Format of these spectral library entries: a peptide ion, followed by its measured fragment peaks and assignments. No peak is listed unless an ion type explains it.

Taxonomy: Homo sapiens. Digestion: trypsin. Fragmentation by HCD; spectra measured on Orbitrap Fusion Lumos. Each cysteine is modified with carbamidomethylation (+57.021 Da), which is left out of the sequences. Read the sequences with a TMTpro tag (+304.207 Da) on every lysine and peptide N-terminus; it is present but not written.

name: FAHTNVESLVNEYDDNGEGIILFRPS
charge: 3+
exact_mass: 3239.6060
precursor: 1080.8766
|m/z|Intensität|Zuordnung|
|-----|-----|-----|
|110.071|4|H immonium|
|203.102|5|y2+|
|244.092|4|internal-NE|
|330.693|11|b3++|
|359.203|19|y3+|
|372.211|9|b4-H2O++|
|381.217|13|b4++|
|417.260|4|internal-LFR|
|429.233|22|b5-H2O++|
|438.238|54|b5++|
|452.283|8|b1+|
|478.767|5|b6-H2O++|
|487.772|50|b6++|
|506.271|18|y4+|
|523.320|19|b2+|
|543.287|6|b7-H2O++|
|552.294|61|b7++|
|586.804|100|b8-H2O++|
|595.809|71|b8++|
|619.356|31|y5+|
|632.384|6|a3+|
|643.346|50|b9-H2O++|
|652.352|15|b9++|
|660.378|23|b3+|
|701.886|10|b10++|
|732.440|24|y6+|
|758.907|9|b11++|
|761.426|11|b4+|
|814.921|4|b12-NH3++|
|823.429|10|b12++|
|845.524|4|y7+|
|875.469|12|b5+|
|902.545|28|y8+|
|974.537|14|b6+|
|1031.587|7|y9+|
|1088.608|19|y10+|
|1103.580|14|b7+|
|1172.600|5|b8-H2O+|
|1190.613|7|b8+|
|1202.651|28|y11+|
|1285.686|8|b9-H2O+|
|1303.697|7|b9+|
|1317.679|20|y12+|
|1402.765|9|b10+|
|1432.705|22|y13+|
|1595.769|18|y14+|
|1724.812|5|y15+|
|1725.813|7|y15+ isotope|
|1821.828|4|y16-NH3+|
|1838.853|11|y16+|
END
ID confidence: high

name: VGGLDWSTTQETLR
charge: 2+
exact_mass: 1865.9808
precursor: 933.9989
|m/z|Intensität|Zuordnung|
|-----|-----|-----|
|175.119|55|y1+|
|305.214|36|whole tag|
|376.288|38|a1+|
|389.250|25|y3+|
|404.283|100|b1+|
|461.304|16|b2+|
|518.295|11|y4+|
|518.326|17|b3+|
|631.410|21|b4+|
|746.437|69|b5+|
|747.398|8|y6+|
|848.443|14|y7+|
|1019.546|8|b7+|
|1102.582|9|b8-H2O+|
|1121.558|95|y9+|
|1236.589|12|y10+|
|1463.713|18|y13+|
END
ID confidence: high

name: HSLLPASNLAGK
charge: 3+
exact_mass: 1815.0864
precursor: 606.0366
|m/z|Intensität|Zuordnung|
|-----|-----|-----|
|141.102|10|internal-PA-CO|
|169.097|7|internal-PA|
|200.139|3|internal-NL-CO|
|202.082|4|internal-SN|
|228.134|3|internal-NL|
|238.118|12|internal-PAS-H2O|
|256.129|10|internal-PAS|
|256.151|5|b2-H2O++|
|265.156|12|b2++|
|305.214|6|whole tag|
|312.693|15|b3-H2O++|
|315.166|3|internal-SNL|
|321.698|20|b3++|
|370.172|19|internal-PASN|
|378.240|32|b4++|
|426.767|11|b5++|
|442.274|14|b1+|
|451.320|15|y1+|
|462.285|11|b6++|
|483.256|11|internal-PASNL|
|496.796|12|b7-H2O++|
|505.801|5|b7++|
|508.342|75|y2+|
|511.295|6|b2-H2O+|
|522.804|5|y8-NH3++|
|529.306|22|b2+|
|531.317|4|y8++|
|553.817|12|b8-H2O++|
|562.823|8|b8++|
|579.379|78|y3+|
|614.394|8|a3+|
|619.365|6|b9++|
|624.379|10|b3-H2O+|
|642.389|49|b3+|
|692.463|13|y4+|
|727.478|11|a4+|
|737.462|3|b4-H2O+|
|755.473|100|b4+|
|806.505|5|y5+|
|893.537|9|y6+|
|923.564|3|b6+|
|1044.600|3|y8-NH3+|
|1061.626|6|y8+|
|1124.637|3|b8+|
END
ID confidence: high

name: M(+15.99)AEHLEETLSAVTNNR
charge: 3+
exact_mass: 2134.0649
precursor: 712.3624
|m/z|Intensität|Zuordnung|
|-----|-----|-----|
|110.071|100|H immonium|
|175.119|44|y1+|
|381.200|40|y7++|
|395.198|69|b4++|
|504.252|20|y4+|
|588.331|58|b3-CH4SO+|
|603.321|20|y5+|
|652.330|42|b3+|
|674.357|28|y6+|
|761.390|63|y7+|
|874.474|32|y8+|
|975.521|29|y9+|
|1233.606|33|y11+|
END
ID confidence: high